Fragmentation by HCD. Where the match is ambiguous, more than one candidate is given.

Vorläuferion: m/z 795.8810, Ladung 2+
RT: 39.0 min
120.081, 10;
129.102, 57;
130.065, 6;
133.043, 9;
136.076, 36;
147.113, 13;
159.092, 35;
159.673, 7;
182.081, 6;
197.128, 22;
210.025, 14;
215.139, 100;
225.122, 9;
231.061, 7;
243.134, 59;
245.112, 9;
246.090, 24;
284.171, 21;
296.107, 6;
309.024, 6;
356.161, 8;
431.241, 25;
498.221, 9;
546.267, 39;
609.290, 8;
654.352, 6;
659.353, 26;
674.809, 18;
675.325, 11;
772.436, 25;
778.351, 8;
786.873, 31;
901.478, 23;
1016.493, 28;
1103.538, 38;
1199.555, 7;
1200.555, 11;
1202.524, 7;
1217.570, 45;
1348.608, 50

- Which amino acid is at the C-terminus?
  Lysine, written K.

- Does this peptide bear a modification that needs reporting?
  No modification to report.

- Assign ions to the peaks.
  - 147.113: y1
- 284.171: y2
- 431.241: y3
- 546.267: y4
- 659.353: y5
- 772.436: y6
- 901.478: y7
- 1103.538: y9
- 1217.570: y10
- 609.290: y10(2+)
- 1348.608: y11
- 674.809: y11(2+)
- 243.134: b2
- 129.102: y1-18
- 1200.555: y10-17
- 225.122: b2-18
- 356.161: b3-18
- 215.139: a2
- 786.873: prec-18(2+)
- 246.090: int MN
- 120.081: imm(F)

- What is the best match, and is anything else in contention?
  EIMNSDEIIDFHK (prob. 99%)

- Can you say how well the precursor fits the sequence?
  A theoretical m/z of 795.8771 puts the error at +5.0 ppm.

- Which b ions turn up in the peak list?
  b2.

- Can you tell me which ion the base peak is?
  Ion a2 is the peak at m/z 215.139: the first 2 residues (EI), charge 1+, minus CO.